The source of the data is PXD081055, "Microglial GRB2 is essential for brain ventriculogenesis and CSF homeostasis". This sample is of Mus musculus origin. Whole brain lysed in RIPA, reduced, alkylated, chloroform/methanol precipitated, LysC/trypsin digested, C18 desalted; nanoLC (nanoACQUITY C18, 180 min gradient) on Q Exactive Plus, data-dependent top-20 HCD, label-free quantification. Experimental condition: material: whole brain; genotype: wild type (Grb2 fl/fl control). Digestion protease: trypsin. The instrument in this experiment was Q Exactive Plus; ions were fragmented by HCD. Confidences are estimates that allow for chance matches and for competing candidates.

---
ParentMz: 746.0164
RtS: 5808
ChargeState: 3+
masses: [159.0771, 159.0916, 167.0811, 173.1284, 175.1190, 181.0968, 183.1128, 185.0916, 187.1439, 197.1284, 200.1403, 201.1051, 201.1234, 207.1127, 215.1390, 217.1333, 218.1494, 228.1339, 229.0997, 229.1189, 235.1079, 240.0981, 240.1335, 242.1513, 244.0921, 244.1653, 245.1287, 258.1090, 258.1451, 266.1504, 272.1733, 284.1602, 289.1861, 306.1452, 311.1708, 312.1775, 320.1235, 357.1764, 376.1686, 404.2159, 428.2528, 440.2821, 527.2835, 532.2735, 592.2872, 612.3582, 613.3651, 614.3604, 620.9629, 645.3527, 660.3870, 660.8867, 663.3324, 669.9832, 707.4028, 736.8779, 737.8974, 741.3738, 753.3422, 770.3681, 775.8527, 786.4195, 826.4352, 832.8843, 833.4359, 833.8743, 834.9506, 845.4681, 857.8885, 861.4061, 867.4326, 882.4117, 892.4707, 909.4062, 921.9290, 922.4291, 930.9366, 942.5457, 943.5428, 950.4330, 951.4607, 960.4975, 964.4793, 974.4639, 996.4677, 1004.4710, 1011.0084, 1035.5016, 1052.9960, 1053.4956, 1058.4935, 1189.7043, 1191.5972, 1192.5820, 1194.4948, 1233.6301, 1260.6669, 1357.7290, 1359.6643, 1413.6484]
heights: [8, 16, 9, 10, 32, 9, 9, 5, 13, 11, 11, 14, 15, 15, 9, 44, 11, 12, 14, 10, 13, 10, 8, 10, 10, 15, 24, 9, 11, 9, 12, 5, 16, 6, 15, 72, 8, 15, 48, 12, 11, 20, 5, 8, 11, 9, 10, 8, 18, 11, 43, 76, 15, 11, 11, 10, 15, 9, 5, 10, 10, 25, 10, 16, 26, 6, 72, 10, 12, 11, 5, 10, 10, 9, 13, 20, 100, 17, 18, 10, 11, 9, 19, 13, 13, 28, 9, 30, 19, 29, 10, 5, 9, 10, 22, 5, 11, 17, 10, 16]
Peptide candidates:
1. MPFPVNHGASSEDSLLQDAAK with a sodium ion in place of a proton (+21.982 Da); the site is not settled (0.90)
From protein: Ubiquitin carboxyl-terminal hydrolase isozyme L1 (Uchl1, Q9R0P9) | Protein positions: 179-199 | Neutral mass: 2235.027 Da
Peak identities:
y(2)	218.1494
y(3)	289.1861
y(4)	404.2159
y(5)	532.2735
y(6)	645.3527
y(8)	845.4681
y(9)	960.4975
y(14)	1413.6484
y(15)++	775.8527
y(16)++	832.8843
y(17)++	882.4117
y(18)++	930.9366
y(18)+++	620.9629
y(19)++	1004.4710
y(19)+++	669.9832
y(20)++	1052.9960
b(2)	229.0997
b(3)	376.1686
y(2)-H2O	200.1403
y(2)-NH3	201.1234
y(18)-H2O++	921.9290
y(18)-NH3++	922.4291
a(2)	201.1051
internal DAA	258.1090
internal PVN	311.1708
internal LQD	357.1764
y(20)++ 13C	1053.4956